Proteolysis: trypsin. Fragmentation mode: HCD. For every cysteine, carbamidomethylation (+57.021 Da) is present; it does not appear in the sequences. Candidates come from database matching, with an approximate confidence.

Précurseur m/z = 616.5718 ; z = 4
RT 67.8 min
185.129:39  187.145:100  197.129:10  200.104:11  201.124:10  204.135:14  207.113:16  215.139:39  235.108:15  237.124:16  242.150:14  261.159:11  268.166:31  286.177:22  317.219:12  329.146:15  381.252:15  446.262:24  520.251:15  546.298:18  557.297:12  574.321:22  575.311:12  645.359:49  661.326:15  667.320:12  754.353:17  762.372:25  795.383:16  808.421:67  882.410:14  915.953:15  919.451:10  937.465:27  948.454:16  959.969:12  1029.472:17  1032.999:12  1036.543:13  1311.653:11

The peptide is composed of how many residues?
Its length is 22 residues.

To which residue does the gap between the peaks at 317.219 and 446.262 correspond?
The gap is 129.043, which matches glutamate (E), residue mass 129.043.

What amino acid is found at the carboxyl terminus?
It is lysine (K).

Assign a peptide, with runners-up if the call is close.
1. AITIFSPDGHLFQVEYAQEAVK: 99%

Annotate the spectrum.
185.13	b2
187.15	int. IT-CO
197.13	int. IT-H2O
200.10	int. AQ
207.11	int. FS-CO
215.14	int. IT
235.11	int. FS
261.16	int. IF
268.17	b3-H2O
286.18	b3
317.22	y3
329.15	int. AQE
381.25	b4-H2O
446.26	y4
520.25	int. PDGHL
557.30	y5-NH3
574.32	y5
645.36	y6
667.32	int. PDGHLF
808.42	y7
915.95	y16++
919.45	y8-H2O
937.47	y8
1033.00	y18++
1311.65	y11

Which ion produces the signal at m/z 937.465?
Assignment for m/z 937.465: y8, i.e. the last 8 residues (EYAQEAVK), charge 1+.